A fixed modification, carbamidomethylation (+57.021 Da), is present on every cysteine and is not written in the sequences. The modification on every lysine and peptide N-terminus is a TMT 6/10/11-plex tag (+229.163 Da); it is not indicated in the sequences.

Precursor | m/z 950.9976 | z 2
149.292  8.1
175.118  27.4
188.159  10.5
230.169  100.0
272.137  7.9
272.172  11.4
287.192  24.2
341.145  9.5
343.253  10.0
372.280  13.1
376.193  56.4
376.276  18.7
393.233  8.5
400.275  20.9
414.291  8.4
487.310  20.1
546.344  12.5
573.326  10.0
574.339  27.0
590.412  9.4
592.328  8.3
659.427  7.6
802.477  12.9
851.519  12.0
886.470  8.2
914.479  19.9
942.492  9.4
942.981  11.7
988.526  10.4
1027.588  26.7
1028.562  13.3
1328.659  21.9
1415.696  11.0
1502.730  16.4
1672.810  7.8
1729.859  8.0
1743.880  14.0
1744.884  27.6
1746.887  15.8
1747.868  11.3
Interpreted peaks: [(175.118, "y1"), (376.193, "y3"), (287.192, "b1"), (400.275, "b2"), (487.310, "b3"), (574.339, "b4"), (914.479, "b7"), (272.137, "y2-NH3"), (372.280, "a2"), (546.344, "a4"), (942.492, "precursor-NH3^2"), (341.145, "internal PNE"), (230.169, "whole tag")]
Proposed peptide: GLSSPNELQAAIDSNR 90%
Chemical formula: C76[13C]4H134N23[15N]O29 | Theoretical neutral mass: 1899.9853 Da | Precursor mass error: -2.5 ppm | Intensity explained: 51% | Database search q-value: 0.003 | Source protein: AT-rich interactive domain-containing protein 3A (Arid3a, Q62431) | Species: Mus musculus | Order taken from the database: P5-E7, L8-D13, S14-N15

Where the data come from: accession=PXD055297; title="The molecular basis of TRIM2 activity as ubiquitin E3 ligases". The study covers Homo sapiens and Mus musculus. The sample: method: TMT isobaric labelling, high pH reversed-phase fractionation, nanoLC-MS/MS DDA; fraction: fraction 10. Enzyme used for proteolysis: trypsin. Method used for fragmentation: HCD.